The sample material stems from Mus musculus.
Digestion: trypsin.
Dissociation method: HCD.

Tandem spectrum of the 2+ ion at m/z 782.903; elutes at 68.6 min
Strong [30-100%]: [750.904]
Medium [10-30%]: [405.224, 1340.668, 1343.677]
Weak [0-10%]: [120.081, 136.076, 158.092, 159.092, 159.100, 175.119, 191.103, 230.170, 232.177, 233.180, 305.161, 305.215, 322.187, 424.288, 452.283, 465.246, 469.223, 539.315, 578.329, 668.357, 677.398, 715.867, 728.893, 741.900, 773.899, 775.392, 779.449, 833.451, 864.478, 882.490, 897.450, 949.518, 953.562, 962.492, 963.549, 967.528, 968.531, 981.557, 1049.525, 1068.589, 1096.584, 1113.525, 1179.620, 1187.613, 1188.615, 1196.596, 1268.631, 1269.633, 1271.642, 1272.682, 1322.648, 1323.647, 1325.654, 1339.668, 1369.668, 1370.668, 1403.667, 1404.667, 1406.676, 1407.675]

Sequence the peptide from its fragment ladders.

The 2+ precursor ion, m/z 782.903, has neutral mass 1563.791 Da.

The y series is read from the C-terminus and starts from water plus a proton (19.018):
y1 175.119: +156.101 = R
y2 322.187: +147.068 = F
y3 469.223: +147.036 = M(+15.99)
y(n) 897.450: +428.227 = residues not identified by this step
y(n) 1113.525: +216.075 = a gap (could be D + T, or E + S, in either order)
From the final y ion to the full peptide (MH+): 451.27 = F with the terminal +304.21

b ladder (N-terminus first), start = proton (1.007):
b1 452.283: +451.276 = F with the terminal +304.21
b2 539.315: +87.032 = S
b3 668.357: +129.042 = E
b5 882.490: +214.133 = a gap (could be L/I + T, in either order)
b6 981.557: +99.067 = V
b7 1096.584: +115.027 = D
Between the last b ion and the whole peptide (MH+ - H2O): 450.20 = residues not identified by this step

Partial sequence: [TMTpro]-FSE(214.133 Da)VDM[Oxidation]FR.

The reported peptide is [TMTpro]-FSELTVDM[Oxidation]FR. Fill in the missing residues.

214.133 Da is LT, whose residues add up to 214.132.
Calculated mass 1563.793 Da; observed 1563.791 Da.

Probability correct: 0.99
Annotation: 120.08 immonium F | 158.09 y1-NH3 | 175.12 y1 | 305.16 y2-NH3 | 305.22 intact tag | 322.19 y2 | 405.22 y3-CH4SO | 424.29 a1 | 452.28 b1 | 469.22 y3 | 539.32 b2 | 668.36 b3 | 750.90 p-CH4SO++ | 773.90 p-H2O++ | 833.45 y7-CH4SO | 864.48 b5-H2O | 882.49 b5 | 897.45 y7 | 953.56 a6 | 962.49 y8-CH4SO | 963.55 b6-H2O | 981.56 b6 | 1049.53 y9-CH4SO | 1068.59 a7 | 1096.58 b7 | 1113.53 y9 | 1179.62 b8-CH4SO